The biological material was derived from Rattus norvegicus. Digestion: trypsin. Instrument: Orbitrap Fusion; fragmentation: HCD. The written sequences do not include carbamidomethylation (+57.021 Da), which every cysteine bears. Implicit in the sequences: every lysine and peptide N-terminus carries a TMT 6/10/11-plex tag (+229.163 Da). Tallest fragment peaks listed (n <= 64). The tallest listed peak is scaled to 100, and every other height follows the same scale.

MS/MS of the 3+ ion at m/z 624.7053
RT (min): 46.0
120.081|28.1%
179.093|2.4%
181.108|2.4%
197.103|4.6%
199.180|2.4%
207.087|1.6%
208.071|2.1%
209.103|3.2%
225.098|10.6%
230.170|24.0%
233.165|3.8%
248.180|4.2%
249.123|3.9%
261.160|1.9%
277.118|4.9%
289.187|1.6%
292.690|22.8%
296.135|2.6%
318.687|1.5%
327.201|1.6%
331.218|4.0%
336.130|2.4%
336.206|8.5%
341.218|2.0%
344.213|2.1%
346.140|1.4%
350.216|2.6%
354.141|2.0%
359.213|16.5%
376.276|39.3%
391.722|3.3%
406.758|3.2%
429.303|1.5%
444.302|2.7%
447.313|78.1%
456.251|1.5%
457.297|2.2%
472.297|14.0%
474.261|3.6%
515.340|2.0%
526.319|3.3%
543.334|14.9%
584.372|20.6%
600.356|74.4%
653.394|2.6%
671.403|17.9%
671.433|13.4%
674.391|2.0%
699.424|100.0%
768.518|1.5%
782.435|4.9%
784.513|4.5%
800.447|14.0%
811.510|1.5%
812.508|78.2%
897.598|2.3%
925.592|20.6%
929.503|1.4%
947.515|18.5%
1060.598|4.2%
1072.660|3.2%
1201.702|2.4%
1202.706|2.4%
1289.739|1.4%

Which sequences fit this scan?
ELAGVLIFESHAK, 99%

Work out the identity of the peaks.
{"immonium F": 120.081, "internal HA-CO": 181.108, "internal SH-CO": 197.103, "internal SH-H2O": 207.087, "internal HA": 209.103, "internal SH": 225.098, "whole tag": 230.170, "internal IF-CO": 233.165, "internal FE-CO": 249.123, "internal IF": 261.160, "internal FE": 277.118, "y3²⁺": 292.690, "internal SHA": 296.135, "y4-H2O²⁺": 327.201, "a1": 331.218, "internal ESH-H2O": 336.130, "y4²⁺": 336.206, "internal LAGV": 341.218, "internal ESH": 354.141, "b1": 359.213, "y1": 376.276, "y5-H2O²⁺": 391.722, "y2-H2O": 429.303, "a2": 444.302, "y2": 447.313, "b2": 472.297, "y6²⁺": 474.261, "a3": 515.340, "b3": 543.334, "y3": 584.372, "b4": 600.356, "y4-H2O": 653.394, "y4": 671.403, "a5": 671.433, "b5": 699.424, "y5-H2O": 782.435, "a6": 784.513, "y5": 800.447, "b6": 812.508, "a7": 897.598, "b7": 925.592, "y6-H2O": 929.503, "y6": 947.515, "y7": 1060.598, "b8": 1072.660, "b9": 1201.702, "b9 M+1": 1202.706}